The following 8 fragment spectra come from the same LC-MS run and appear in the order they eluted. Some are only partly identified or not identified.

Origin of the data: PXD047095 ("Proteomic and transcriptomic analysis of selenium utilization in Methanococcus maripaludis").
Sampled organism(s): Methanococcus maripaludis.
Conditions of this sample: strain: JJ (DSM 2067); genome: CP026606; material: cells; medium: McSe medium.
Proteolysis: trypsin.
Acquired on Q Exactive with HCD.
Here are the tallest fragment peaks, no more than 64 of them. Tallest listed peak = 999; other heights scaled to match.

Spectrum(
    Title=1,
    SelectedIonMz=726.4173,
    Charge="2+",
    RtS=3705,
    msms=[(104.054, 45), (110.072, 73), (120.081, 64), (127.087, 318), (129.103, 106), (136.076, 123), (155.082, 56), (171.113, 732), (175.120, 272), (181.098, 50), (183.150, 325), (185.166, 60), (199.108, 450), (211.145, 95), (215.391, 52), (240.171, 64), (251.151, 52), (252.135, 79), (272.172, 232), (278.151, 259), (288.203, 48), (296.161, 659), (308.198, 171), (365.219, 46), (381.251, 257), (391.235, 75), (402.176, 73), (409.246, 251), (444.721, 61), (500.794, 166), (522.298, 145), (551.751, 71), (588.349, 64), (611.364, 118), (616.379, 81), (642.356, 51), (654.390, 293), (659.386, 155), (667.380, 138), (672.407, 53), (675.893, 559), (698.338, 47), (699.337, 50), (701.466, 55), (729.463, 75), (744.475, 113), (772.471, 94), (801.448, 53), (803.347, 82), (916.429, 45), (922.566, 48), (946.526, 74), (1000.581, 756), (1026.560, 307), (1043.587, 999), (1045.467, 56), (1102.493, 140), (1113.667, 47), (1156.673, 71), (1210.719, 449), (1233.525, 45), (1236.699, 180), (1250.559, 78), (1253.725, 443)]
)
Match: TPPIPSDTIK[+43.0058]AIR
Estimated confidence: highly likely
Cleavages seen: 8 of 12
Residues the ladder does not order: S6-D7, T8-A11
Marked peaks:
| m/z | ion |
|---|---|
| 171.11 | a2 |
| 175.12 | y1 |
| 181.10 | b2-H2O |
| 183.15 | int PI-CO |
| 199.11 | b2 |
| 211.15 | int PI |
| 278.15 | b3-H2O |
| 288.20 | y2 |
| 296.16 | b3 |
| 308.20 | int PPI |
| 381.25 | a4 |
| 391.24 | b4-H2O |
| 409.25 | b4 |
| 522.30 | y9^2 |
| 667.38 | y12-NH3^2 |
| 675.89 | y12^2 |
| 744.48 | y6 |
| 946.53 | y8 |
| 1026.56 | y9-NH3 |
| 1043.59 | y9 |
| 1156.67 | y10 |
| 1236.70 | y11-NH3 |
| 1253.73 | y11 |

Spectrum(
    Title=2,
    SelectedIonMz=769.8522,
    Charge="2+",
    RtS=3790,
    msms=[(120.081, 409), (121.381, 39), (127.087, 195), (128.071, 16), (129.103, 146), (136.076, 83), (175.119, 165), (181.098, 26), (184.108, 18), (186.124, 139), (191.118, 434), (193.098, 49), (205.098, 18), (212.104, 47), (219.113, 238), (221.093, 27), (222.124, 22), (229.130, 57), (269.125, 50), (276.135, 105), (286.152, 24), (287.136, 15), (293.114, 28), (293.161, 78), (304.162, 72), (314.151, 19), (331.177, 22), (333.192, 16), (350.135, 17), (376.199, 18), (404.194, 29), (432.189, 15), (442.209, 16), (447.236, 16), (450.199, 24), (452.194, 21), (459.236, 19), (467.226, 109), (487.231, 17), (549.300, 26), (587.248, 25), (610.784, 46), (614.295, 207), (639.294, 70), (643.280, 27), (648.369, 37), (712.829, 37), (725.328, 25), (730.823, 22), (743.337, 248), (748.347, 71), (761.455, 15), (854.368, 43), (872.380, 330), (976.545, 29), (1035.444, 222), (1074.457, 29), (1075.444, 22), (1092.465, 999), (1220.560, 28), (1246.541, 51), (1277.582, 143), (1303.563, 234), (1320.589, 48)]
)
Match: none found

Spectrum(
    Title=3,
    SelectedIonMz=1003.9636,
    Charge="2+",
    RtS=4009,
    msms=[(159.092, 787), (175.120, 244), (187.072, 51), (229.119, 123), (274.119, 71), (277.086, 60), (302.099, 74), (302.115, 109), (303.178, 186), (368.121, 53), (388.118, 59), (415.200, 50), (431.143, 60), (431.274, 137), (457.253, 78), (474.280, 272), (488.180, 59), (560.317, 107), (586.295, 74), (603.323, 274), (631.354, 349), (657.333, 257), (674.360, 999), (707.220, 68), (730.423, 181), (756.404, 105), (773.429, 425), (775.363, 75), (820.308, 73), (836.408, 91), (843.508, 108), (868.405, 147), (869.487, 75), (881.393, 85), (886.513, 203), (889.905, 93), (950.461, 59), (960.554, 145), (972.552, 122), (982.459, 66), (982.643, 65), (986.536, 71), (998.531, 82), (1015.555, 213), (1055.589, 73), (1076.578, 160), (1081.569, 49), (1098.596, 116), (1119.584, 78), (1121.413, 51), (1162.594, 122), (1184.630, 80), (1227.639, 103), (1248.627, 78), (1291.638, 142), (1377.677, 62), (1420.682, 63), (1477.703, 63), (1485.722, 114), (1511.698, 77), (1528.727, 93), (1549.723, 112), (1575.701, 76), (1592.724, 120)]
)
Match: IDWDGEEM[+15.9949]ELVAEK[+43.0058]QR
Estimated confidence: highly likely
Cleavages seen: 14 of 15
Residues the ladder does not order: I1-D2
Marked peaks:
| m/z | ion |
|---|---|
| 159.09 | imm. W |
| 175.12 | y1 |
| 187.07 | int GE |
| 229.12 | b2 |
| 274.12 | int DW-CO |
| 277.09 | int EM[+15.9949] |
| 302.10 | int DGE |
| 302.12 | int DW |
| 303.18 | y2 |
| 415.20 | b3 |
| 431.14 | int DGEE |
| 457.25 | y3-NH3 |
| 474.28 | y3 |
| 488.18 | int WDGE |
| 586.30 | y4-NH3 |
| 603.32 | y4 |
| 657.33 | y5-NH3 |
| 674.36 | y5 |
| 756.40 | y6-NH3 |
| 773.43 | y6 |
| 869.49 | y7-NH3 |
| 881.39 | y14-NH3^2 |
| 886.51 | y7 |
| 889.91 | y14^2 |
| 998.53 | y8-NH3 |
| 1015.56 | y8 |
| 1098.60 | y9-CH4SO |
| 1121.41 | b9 |
| 1162.59 | y9 |
| 1227.64 | y10-CH4SO |
| 1291.64 | y10 |
| 1420.68 | y11 |
| 1477.70 | y12 |
| 1528.73 | y13-CH4SO |
| 1575.70 | y13-NH3 |
| 1592.72 | y13 |

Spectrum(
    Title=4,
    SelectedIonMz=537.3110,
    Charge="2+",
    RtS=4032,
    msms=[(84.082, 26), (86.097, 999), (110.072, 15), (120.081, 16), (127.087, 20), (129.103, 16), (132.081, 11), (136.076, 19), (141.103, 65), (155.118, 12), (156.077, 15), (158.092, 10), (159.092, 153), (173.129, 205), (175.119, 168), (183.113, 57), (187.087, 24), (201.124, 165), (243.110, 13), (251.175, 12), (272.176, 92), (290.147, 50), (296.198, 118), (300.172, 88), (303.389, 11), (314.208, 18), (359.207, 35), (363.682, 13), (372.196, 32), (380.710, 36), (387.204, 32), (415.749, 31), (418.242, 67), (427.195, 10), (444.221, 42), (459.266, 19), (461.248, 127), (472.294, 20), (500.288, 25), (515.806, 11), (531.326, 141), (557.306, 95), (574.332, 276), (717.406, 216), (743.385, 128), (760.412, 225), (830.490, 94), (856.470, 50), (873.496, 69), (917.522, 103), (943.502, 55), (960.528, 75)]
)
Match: ISLWIK[+43.0058]DR
Estimated confidence: highly likely
Cleavages seen: 7 of 7
Residues the ladder does not order: none
Marked peaks:
| m/z | ion |
|---|---|
| 86.10 | imm. L/I |
| 158.09 | y1-NH3 |
| 159.09 | imm. W |
| 173.13 | a2 |
| 175.12 | y1 |
| 183.11 | b2-H2O |
| 201.12 | b2 |
| 272.18 | int LW-CO |
| 290.15 | y2 |
| 296.20 | b3-H2O |
| 300.17 | int LW |
| 314.21 | b3 |
| 372.20 | y5-NH3^2 |
| 380.71 | y5^2 |
| 387.20 | int SLW |
| 444.22 | y3-NH3 |
| 461.25 | y3 |
| 472.29 | a4 |
| 500.29 | b4 |
| 557.31 | y4-NH3 |
| 574.33 | y4 |
| 743.39 | y5-NH3 |
| 760.41 | y5 |
| 856.47 | y6-NH3 |
| 873.50 | y6 |
| 943.50 | y7-NH3 |
| 960.53 | y7 |

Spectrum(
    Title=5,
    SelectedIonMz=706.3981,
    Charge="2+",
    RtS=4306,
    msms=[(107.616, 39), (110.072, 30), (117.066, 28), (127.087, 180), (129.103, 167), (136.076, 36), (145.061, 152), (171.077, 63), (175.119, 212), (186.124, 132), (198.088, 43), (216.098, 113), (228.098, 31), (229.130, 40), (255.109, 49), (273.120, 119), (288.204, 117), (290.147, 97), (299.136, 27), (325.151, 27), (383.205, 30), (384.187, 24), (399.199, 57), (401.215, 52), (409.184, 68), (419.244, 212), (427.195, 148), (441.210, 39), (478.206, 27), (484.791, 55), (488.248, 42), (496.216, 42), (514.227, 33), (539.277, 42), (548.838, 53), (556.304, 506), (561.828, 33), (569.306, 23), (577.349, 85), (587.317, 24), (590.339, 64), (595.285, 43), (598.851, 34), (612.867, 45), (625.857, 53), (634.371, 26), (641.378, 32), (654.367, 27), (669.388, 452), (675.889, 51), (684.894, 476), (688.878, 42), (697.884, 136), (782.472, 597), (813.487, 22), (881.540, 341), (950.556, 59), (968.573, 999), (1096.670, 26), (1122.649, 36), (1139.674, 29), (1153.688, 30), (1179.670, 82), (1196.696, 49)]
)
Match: SGAGK[+43.0058]SVLLHMLR
Estimated confidence: highly likely
Cleavages seen: 11 of 12
Residues the ladder does not order: S1-G2
Marked peaks:
| m/z | ion |
|---|---|
| 110.07 | imm. H |
| 117.07 | a2 |
| 145.06 | b2 |
| 175.12 | y1 |
| 198.09 | b3-H2O |
| 216.10 | b3 |
| 229.13 | int GK[+43.0058] |
| 255.11 | b4-H2O |
| 273.12 | b4 |
| 288.20 | y2 |
| 419.24 | y3 |
| 427.20 | b5-NH3 |
| 484.79 | y8^2 |
| 514.23 | b6-NH3 |
| 539.28 | y4-NH3 |
| 556.30 | y4 |
| 561.83 | y9-NH3^2 |
| 590.34 | y10-NH3^2 |
| 598.85 | y10^2 |
| 625.86 | y11-NH3^2 |
| 634.37 | y11^2 |
| 654.37 | y12-NH3^2 |
| 669.39 | y5 |
| 697.88 | parent-NH3^2 |
| 782.47 | y6 |
| 881.54 | y7 |
| 950.56 | y8-H2O |
| 968.57 | y8 |
| 1122.65 | y9-NH3 |
| 1139.67 | y9 |
| 1179.67 | y10-NH3 |
| 1196.70 | y10 |

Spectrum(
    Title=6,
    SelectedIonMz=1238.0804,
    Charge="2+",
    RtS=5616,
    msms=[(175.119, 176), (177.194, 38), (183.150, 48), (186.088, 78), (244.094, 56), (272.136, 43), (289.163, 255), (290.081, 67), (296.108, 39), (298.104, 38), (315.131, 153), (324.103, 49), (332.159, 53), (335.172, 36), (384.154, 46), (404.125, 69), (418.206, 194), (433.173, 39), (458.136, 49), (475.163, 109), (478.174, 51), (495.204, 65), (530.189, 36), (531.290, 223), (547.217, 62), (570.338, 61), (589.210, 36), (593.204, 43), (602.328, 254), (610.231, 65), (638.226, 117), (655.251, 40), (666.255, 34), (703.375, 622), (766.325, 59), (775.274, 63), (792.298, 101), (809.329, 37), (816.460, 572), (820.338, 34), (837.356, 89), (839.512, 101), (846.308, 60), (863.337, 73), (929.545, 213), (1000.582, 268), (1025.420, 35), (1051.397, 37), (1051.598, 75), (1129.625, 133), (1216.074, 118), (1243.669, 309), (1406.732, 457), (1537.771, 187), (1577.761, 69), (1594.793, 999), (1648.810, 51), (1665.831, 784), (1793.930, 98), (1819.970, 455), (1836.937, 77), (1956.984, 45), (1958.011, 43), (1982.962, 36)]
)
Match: no peptide assigned

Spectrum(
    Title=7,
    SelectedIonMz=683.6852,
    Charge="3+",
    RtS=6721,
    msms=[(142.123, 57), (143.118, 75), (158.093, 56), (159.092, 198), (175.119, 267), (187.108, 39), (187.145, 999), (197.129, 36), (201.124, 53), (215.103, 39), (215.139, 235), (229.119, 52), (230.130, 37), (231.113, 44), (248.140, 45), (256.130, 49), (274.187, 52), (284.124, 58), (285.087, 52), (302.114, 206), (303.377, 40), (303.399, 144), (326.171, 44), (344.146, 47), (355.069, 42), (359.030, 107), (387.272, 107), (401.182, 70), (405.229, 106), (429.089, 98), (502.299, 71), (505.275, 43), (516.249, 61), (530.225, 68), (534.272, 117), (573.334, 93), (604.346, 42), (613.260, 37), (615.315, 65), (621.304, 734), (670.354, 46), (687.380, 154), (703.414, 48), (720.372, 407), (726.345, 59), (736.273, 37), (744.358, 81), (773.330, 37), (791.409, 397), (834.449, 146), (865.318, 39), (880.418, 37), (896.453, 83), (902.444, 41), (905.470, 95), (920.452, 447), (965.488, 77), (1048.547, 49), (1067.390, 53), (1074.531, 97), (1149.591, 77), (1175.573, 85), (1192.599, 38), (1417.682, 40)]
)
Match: TIWDVELTK[+43.0058]EAVSEMVR
Estimated confidence: highly likely
Cleavages seen: 13 of 16
Residues the ladder does not order: T1-I2, W3-D4, T8-K9
Marked peaks:
| m/z | ion |
|---|---|
| 158.09 | y1-NH3 |
| 159.09 | imm. W |
| 175.12 | y1 |
| 187.11 | int VS |
| 187.15 | a2 |
| 197.13 | b2-H2O |
| 201.12 | int VE-CO |
| 215.10 | int DV |
| 215.14 | b2 |
| 229.12 | int VE |
| 274.19 | y2 |
| 302.11 | int WD |
| 344.15 | int DVE |
| 401.18 | int WDV |
| 405.23 | y3 |
| 516.25 | b4 |
| 530.23 | int WDVE |
| 534.27 | y4 |
| 615.32 | b5 |
| 621.30 | y5 |
| 720.37 | y6 |
| 726.35 | b6-H2O |
| 744.36 | b6 |
| 791.41 | y7 |
| 902.44 | y8-H2O |
| 920.45 | y8 |
| 965.49 | y16-H2O^2 |
| 1074.53 | y9-NH3 |
| 1175.57 | y10-NH3 |
| 1192.60 | y10 |

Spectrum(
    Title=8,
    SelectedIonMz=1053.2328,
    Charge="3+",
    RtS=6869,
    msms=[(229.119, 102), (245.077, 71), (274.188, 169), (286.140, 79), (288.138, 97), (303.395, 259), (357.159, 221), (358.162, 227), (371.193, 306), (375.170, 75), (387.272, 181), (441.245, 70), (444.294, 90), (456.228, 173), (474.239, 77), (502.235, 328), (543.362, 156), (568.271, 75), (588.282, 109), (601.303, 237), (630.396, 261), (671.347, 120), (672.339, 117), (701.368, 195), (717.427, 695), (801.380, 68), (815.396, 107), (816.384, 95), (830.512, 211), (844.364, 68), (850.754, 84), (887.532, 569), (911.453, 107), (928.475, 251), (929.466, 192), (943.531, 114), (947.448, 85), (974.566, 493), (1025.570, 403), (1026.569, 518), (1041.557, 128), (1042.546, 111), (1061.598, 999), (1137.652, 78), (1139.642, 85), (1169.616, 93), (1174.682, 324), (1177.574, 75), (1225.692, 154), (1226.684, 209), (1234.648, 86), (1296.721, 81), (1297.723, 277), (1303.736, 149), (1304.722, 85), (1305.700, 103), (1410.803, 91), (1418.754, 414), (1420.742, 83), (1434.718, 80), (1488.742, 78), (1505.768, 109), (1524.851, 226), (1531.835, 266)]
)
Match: not identified